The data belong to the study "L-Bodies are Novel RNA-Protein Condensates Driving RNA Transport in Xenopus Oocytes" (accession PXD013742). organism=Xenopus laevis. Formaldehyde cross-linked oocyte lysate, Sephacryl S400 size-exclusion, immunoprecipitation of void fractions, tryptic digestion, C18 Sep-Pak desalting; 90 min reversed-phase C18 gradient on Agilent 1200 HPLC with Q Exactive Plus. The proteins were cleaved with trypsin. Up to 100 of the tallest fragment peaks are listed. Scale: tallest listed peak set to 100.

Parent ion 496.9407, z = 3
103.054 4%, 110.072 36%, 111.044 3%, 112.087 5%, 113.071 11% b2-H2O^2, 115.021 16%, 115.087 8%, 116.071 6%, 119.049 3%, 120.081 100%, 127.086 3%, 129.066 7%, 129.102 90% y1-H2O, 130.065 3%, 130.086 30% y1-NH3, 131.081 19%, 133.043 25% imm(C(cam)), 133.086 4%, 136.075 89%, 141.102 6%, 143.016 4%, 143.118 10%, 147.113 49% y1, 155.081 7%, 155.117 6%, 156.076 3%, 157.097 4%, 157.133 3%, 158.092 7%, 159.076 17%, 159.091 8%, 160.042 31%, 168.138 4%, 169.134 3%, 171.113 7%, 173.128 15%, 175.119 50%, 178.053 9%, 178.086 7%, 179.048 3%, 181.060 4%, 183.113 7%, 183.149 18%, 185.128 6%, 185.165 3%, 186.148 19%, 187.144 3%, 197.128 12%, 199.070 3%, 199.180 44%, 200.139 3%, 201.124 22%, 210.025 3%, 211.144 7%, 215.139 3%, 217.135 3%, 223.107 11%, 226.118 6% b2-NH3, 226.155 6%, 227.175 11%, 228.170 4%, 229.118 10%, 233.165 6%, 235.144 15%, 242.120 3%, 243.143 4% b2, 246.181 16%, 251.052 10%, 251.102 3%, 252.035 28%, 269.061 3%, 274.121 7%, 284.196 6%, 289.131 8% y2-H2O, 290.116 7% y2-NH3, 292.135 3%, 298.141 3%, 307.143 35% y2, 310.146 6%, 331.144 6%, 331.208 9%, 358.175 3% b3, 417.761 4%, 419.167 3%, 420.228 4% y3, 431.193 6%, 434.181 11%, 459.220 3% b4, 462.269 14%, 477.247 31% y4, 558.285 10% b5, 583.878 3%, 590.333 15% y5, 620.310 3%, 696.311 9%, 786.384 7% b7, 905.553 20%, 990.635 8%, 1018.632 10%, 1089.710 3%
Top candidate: NKDTVLDIIGIC(+57.02)K - very high
Molecular formula: C64H113N17O21S | Cleavages seen: 10 of 12 | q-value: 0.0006 | Stretches of unproven order: N1-K2, L6-D7